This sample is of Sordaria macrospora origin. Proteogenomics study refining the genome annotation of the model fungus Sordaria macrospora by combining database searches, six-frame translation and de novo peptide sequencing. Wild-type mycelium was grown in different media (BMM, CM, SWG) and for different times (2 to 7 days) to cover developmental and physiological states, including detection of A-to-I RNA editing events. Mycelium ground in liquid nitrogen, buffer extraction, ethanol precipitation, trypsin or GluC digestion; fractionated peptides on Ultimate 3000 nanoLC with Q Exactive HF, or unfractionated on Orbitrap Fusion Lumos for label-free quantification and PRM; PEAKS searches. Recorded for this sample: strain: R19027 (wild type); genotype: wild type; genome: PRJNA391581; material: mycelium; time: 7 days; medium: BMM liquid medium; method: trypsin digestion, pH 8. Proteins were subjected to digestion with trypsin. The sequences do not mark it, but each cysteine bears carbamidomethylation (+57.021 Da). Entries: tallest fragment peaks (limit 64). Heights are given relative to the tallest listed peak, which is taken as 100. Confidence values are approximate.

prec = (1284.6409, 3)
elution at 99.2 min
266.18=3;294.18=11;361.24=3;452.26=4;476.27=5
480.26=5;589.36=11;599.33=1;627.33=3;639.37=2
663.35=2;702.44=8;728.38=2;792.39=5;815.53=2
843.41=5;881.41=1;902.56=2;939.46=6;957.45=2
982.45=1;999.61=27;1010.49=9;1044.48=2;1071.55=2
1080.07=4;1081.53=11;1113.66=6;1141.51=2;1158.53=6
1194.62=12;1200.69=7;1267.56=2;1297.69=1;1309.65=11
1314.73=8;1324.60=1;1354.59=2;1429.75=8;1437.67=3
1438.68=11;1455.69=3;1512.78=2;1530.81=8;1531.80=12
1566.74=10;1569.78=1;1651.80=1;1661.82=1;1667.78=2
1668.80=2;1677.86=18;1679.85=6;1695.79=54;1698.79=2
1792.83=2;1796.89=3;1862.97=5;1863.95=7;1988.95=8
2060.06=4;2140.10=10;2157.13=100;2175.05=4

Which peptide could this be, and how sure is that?
VLESPHEFAALDEQEPPVWFTDNSNPSLILDTIK
Confidence: 0.99
Other candidates: none in contention

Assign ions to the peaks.
294.18	int(PPV)
361.24	y3
476.27	y4
480.26	int(PPVW)
589.36	y5
627.33	int(PPVWF)
639.37	int(PSLILD)
663.35	b6
702.44	y6
728.38	int(PPVWFT)
792.39	b7
815.53	y7
902.56	y8
939.46	b8
999.61	y9
1010.49	b9
1081.53	b10
1113.66	y10
1194.62	b11
1200.69	y11
1297.69	y12-NH3
1309.65	b12
1314.73	y12
1429.75	y13
1438.68	b13
1512.78	y14-H2O
1530.81	y14
1566.74	b14
1667.78	a15
1668.80	a15 13C
1677.86	y15
1695.79	b15
1792.83	b16
1863.95	y16
1988.95	b18
2060.06	y18
2140.10	y19-NH3
2157.13	y19
2175.05	b19